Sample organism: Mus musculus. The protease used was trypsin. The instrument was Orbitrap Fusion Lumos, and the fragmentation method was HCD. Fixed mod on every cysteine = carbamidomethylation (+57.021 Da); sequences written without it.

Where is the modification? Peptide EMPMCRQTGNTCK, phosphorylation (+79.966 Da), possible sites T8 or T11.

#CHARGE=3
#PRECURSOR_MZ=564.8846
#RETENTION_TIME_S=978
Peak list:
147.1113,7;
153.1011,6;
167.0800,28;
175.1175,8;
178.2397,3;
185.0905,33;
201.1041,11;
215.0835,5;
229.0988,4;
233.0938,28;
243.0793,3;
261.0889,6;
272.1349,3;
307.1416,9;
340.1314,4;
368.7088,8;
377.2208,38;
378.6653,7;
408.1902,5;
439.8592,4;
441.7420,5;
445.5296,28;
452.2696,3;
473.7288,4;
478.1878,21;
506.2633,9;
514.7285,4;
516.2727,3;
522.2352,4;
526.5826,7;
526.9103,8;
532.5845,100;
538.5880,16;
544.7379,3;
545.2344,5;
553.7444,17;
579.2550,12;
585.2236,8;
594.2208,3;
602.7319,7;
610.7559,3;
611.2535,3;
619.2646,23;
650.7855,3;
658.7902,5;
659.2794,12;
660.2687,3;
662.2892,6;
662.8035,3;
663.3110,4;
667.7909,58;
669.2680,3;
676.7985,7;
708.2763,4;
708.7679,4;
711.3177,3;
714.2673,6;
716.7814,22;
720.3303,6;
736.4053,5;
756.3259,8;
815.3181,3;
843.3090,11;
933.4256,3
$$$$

The modification is assigned to T8: EMPMCRQT(+79.97)GNTCK. Ion(s) y3 at 408.1902, y4 at 522.2352 and y5 at 579.2550: match for T8, no match for T11.

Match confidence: 99%
Assigned peaks: y1 +K 147.11 | y2 +C 307.14 | y3 +T 408.19 | y4 +N 522.24 | y5 +G 579.26 | y9++ 602.73 | y11++ +PM 716.78 | y11+++ 478.19 | b2 +EM 261.09 | y6-H3PO4 662.29 | y8-H3PO4++ 473.73 | y9-H3PO4++ 553.74 | y9-NH3++ 594.22 | y10-H3PO4++ 619.26 | y11-H3PO4++ 667.79 | y11-NH3++ 708.28 | b2-H2O 243.08 | b3-H2O 340.13 | a2 233.09 | int(PMCR) 545.23